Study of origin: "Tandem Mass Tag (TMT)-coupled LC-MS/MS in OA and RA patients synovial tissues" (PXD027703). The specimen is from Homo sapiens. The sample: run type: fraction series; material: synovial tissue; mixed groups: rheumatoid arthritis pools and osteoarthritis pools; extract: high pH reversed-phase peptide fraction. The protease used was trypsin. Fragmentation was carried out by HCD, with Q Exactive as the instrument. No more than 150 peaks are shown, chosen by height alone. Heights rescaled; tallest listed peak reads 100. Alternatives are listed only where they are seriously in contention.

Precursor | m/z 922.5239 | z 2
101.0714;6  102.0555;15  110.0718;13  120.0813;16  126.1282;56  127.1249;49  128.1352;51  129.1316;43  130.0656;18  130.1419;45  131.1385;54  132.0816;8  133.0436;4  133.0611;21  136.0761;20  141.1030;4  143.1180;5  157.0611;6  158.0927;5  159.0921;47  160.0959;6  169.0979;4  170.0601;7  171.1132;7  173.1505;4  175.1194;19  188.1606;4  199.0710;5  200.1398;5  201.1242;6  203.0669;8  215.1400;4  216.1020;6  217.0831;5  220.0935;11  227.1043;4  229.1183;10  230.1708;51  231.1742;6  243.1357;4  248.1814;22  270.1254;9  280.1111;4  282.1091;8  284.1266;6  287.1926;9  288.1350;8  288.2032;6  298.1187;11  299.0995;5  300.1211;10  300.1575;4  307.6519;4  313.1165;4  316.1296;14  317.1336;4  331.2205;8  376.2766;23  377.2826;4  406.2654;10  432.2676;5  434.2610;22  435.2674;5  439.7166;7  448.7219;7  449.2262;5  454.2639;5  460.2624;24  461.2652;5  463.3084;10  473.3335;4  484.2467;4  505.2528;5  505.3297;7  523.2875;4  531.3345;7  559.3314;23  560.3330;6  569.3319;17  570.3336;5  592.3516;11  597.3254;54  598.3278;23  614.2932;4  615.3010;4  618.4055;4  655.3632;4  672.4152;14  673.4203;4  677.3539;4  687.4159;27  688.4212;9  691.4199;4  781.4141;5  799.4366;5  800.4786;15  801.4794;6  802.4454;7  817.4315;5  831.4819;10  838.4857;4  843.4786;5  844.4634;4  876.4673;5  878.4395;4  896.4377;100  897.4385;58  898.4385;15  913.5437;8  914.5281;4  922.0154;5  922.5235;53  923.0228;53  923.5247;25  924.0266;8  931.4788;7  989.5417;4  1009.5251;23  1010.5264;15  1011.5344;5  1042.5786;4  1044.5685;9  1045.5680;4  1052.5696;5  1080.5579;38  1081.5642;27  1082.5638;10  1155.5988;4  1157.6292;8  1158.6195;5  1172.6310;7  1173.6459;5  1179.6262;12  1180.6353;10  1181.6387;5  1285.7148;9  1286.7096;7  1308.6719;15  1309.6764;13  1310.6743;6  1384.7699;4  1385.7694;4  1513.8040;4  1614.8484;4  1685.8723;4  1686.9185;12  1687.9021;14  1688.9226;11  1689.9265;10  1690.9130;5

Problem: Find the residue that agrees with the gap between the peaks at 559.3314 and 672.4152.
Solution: Gap 113.0838: leucine or isoleucine (L/I), residue mass 113.0841.

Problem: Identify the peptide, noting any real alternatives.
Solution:
1) [TMT6plex]-TEVIQLEDTLAQVR	0.99

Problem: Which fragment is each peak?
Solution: reporter ion = 126.1282, reporter ion = 131.1385, parent++ isotope = 923.0228, parent++ = 922.5235, reporter ion = 128.1352, intact tag = 230.1708, reporter ion = 127.1249, reporter ion = 130.1419, reporter ion = 129.1316, y6 = 687.4159, parent++ 2nd isotope = 923.5247, b2 = 460.2624, b3 = 559.3314, y1 = 175.1194, b5 = 800.4786, imm. E = 102.0555, b4 = 672.4152, y11 = 1285.7148, y6 isotope = 688.4212, y9 = 1044.5685, b8 = 1157.6292, b1 = 331.2205, parent++ 3rd isotope = 924.0266, y7 = 802.4454, a3 = 531.3345, y10 = 1172.6310, y11 isotope = 1286.7096, y8 = 931.4788, b5 isotope = 801.4794, intact tag isotope = 231.1742, b3 isotope = 560.3330, imm. Q = 101.0714, a2 = 432.2676, b2 isotope = 461.2652, y1-NH3 = 158.0927, y9 isotope = 1045.5680, b4 isotope = 673.4203, y10-NH3 = 1155.5988

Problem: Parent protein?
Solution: E3 ubiquitin-protein ligase BRE1A (RNF20, Q5VTR2), residues 436 to 449 (shared; other genes: 1).

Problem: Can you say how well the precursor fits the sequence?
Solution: Theory gives m/z 922.5200; the error is then +4.3 ppm.

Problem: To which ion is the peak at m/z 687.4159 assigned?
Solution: It is y6 at m/z 687.4159: the last 6 residues (TLAQVR), charge 1+.